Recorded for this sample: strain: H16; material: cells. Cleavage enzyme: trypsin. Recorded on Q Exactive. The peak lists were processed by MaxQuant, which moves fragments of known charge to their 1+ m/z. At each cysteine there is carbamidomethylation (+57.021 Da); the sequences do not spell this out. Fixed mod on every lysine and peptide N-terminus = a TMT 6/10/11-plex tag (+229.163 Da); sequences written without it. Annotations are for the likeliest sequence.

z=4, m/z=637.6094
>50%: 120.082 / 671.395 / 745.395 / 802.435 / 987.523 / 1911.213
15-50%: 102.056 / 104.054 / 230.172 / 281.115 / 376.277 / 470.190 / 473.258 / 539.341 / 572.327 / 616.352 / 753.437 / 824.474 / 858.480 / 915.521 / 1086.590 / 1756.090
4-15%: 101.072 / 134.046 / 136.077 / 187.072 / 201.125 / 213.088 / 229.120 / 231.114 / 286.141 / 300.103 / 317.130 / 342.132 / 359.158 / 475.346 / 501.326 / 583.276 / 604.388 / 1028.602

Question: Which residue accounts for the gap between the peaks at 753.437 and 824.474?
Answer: Between the peaks lies a gap of 71.037, matching alanine (A), for which the residue mass is 71.037.

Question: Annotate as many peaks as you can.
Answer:
mz,ion
101.072,immonium Q
102.056,immonium E
104.054,immonium M
136.077,immonium Y
230.172,intact tag
286.141,ADV internal
342.132,PDE internal
376.277,y1
470.190,PDEQ internal
473.258,b3
539.341,y2
572.327,b4
583.276,PDEQI internal
671.395,b5
753.437,y4
802.435,b6
824.474,y5
915.521,b7
1028.602,b8
1086.590,y17-H2O 2+

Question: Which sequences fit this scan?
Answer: GADVVMILLPDEQIADVYK
Estimated probability: 0.99
Lower-ranked matches: -

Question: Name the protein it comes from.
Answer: Ketol-acid reductoisomerase (NADP(+)) (ilvC, Q0KCU2), residues 72 to 90.

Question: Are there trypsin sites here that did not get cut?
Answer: None present.